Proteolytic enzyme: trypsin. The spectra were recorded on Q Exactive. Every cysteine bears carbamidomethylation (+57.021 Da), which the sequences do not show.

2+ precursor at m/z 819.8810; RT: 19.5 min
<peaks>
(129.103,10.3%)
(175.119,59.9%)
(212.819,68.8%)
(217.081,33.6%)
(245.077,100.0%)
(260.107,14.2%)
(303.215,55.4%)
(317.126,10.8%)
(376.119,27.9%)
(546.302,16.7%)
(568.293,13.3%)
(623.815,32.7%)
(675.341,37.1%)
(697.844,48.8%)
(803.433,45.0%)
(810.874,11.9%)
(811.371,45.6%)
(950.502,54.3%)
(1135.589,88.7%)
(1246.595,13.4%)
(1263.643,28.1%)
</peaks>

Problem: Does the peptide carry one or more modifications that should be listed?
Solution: No modification to report.

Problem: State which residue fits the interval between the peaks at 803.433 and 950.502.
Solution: Observed 147.069, residue mass 147.068, matched to phenylalanine (F).

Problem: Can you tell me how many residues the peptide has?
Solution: 13 residues in total.

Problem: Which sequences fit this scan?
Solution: DEMQGQFKENEKR 0.99

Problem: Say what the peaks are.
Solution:
mz,ion
245.077,b2+
1135.589,y9+
175.119,y1+
303.215,y2+
950.502,y7+
697.844,y11++
811.371,p-NH3++
803.433,y6+
675.341,y5+
217.081,a2+
623.815,y10-NH3++
1263.643,y10+
376.119,b3+
546.302,y4+
260.107,internal MQ
1246.595,y10-NH3+
568.293,y9++
810.874,p-H2O++
317.126,internal MQG

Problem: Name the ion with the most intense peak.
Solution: m/z 245.077: b2+, the first 2 residues (DE), charge 1+.